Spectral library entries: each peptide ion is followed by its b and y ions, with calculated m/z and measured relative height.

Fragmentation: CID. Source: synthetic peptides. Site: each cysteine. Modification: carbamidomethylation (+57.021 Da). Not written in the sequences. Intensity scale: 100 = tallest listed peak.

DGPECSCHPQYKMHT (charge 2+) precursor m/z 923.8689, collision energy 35
[1590.61, 2] (b_13)
[1459.57, 5] (b_12)
[1448.59, 1] (y_11)
[1331.48, 6] (b_11)
[1288.56, 3] (y_10)
[1201.52, 2] (y_9)
[1168.41, 4] (b_10)
[1041.49, 4] (y_8)
[943.30, 17] (b_8)
[904.43, 23] (y_7)
[866.36, 100] (y_14 2+)
[864.34, 39] (b_14 2+)
[837.84, 7] (y_13 2+)
[807.38, 21] (y_6)
[795.81, 3] (b_13 2+)
[789.32, 2] (y_12 2+)
[724.80, 6] (y_11 2+)
[679.32, 4] (y_5)
[646.21, 2] (b_6)
[516.26, 3] (y_4)
[388.16, 2] (y_3)

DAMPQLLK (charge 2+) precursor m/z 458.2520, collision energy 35
[769.39, 6] (b_7)
[729.43, 24] (y_6)
[656.31, 2] (b_6)
[598.39, 100] (y_5)
[365.22, 20] (y_6 2+)
[318.11, 28] (b_3)
[299.70, 6] (y_5 2+)
[260.20, 2] (y_2)
[187.07, 10] (b_2)
[147.11, 2] (y_1)

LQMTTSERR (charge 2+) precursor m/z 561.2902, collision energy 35
[947.46, 88] (b_8)
[880.43, 52] (y_7)
[791.36, 19] (b_7)
[749.39, 29] (y_6)
[662.32, 12] (b_6)
[648.34, 26] (y_5)
[575.29, 14] (b_5)
[547.29, 64] (y_4)
[504.75, 57] (y_8 2+)
[474.24, 38] (b_4)
[460.26, 57] (y_3)
[440.72, 64] (y_7 2+)
[375.20, 24] (y_6 2+)
[373.19, 21] (b_3)
[331.22, 100] (y_2)
[324.67, 5] (y_5 2+)
[274.15, 5] (y_4 2+)
[242.15, 90] (b_2)
[175.12, 57] (y_1)

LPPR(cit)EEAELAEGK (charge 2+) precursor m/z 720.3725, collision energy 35
[1236.61, 6] (b_11)
[1229.60, 46] (y_11)
[1132.55, 2] (y_10)
[1107.57, 3] (b_10)
[1036.53, 3] (b_9)
[975.46, 40] (y_9)
[923.45, 3] (b_8)
[846.42, 7] (y_8)
[794.40, 1] (b_7)
[663.83, 100] (y_12 2+)
[646.34, 3] (y_6)
[615.30, 61] (y_11 2+)
[594.32, 12] (b_5)
[517.30, 7] (y_5)
[404.21, 4] (y_4)
[333.18, 3] (y_3)
[211.14, 3] (b_2)

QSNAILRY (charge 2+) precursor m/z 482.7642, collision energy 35
[836.46, 3] (y_7)
[783.45, 9] (b_7)
[749.43, 11] (y_6)
[635.39, 13] (y_5)
[627.35, 3] (b_6)
[564.35, 38] (y_4)
[514.26, 3] (b_5)
[451.27, 100] (y_3)
[418.73, 1] (y_7 2+)
[401.18, 16] (b_4)
[392.23, 34] (b_7 2+)
[375.22, 5] (y_6 2+)
[338.18, 41] (y_2)
[330.14, 3] (b_3)
[282.68, 2] (y_4 2+)
[216.10, 5] (b_2)
[182.08, 16] (y_1)

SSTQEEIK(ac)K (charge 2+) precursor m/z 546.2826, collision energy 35
[945.45, 41] (b_8)
[917.49, 16] (y_7)
[816.45, 25] (y_6)
[775.35, 10] (b_7)
[688.39, 48] (y_5)
[662.26, 6] (b_6)
[559.34, 29] (y_4)
[533.22, 14] (b_5)
[502.77, 5] (y_8 2+)
[473.23, 1] (b_8 2+)
[459.25, 100] (y_7 2+)
[430.30, 15] (y_3)
[408.73, 5] (y_6 2+)
[404.18, 4] (b_4)
[317.22, 28] (y_2)
[276.12, 2] (b_3)
[175.07, 3] (b_2)

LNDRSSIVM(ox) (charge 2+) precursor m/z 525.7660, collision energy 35
[937.44, 1] (y_8)
[885.48, 100] (b_8)
[823.40, 7] (y_7)
[786.41, 65] (b_7)
[708.37, 2] (y_6)
[673.33, 5] (b_6)
[586.29, 3] (b_5)
[552.27, 2] (y_5)
[499.26, 6] (b_4)
[469.22, 3] (y_8 2+)
[465.24, 2] (y_4)
[443.24, 4] (b_8 2+)
[393.71, 2] (b_7 2+)
[378.21, 4] (y_3)
[343.16, 1] (b_3)
[265.12, 43] (y_2)
[228.13, 3] (b_2)
[166.05, 26] (y_1)

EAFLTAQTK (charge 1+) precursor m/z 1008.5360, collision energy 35
[879.49, 46] (y_8)
[862.43, 35] (b_8)
[808.46, 89] (y_7)
[761.38, 34] (b_7)
[661.39, 62] (y_6)
[633.32, 39] (b_6)
[562.29, 18] (b_5)
[548.30, 100] (y_5)
[461.24, 13] (b_4)
[447.26, 84] (y_4)
[376.22, 34] (y_3)
[348.16, 15] (b_3)

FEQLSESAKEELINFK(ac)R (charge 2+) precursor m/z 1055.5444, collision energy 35
[1935.97, 8] (b_16)
[1833.97, 3] (y_15)
[1765.86, 9] (b_15)
[1705.91, 11] (y_14)
[1618.80, 7] (b_14)
[1592.83, 60] (y_13)
[1505.80, 62] (y_12)
[1504.75, 44] (b_13)
[1391.67, 10] (b_12)
[1376.75, 100] (y_11)
[1289.72, 55] (y_10)
[1278.58, 18] (b_11)
[1218.68, 79] (y_9)
[1149.54, 20] (b_10)
[1090.59, 99] (y_8)
[1020.50, 10] (b_9)
[982.01, 17] (y_16 2+)
[961.55, 69] (y_7)
[917.49, 30] (y_15 2+)
[892.40, 9] (b_8)
[883.44, 2] (b_15 2+)
[853.46, 17] (y_14 2+)
[832.50, 51] (y_6)
[821.37, 6] (b_7)
[809.90, 19] (b_14 2+)
[796.92, 21] (y_13 2+)
[753.40, 4] (y_12 2+)
[734.34, 5] (b_6)
[719.42, 44] (y_5)
[688.88, 3] (y_11 2+)
[645.36, 1] (y_10 2+)
[606.34, 94] (y_4)
[545.80, 7] (y_8 2+)
[518.26, 12] (b_4)
[510.75, 2] (b_9 2+)
[492.29, 14] (y_3)
[405.18, 19] (b_3)
[345.22, 6] (y_2)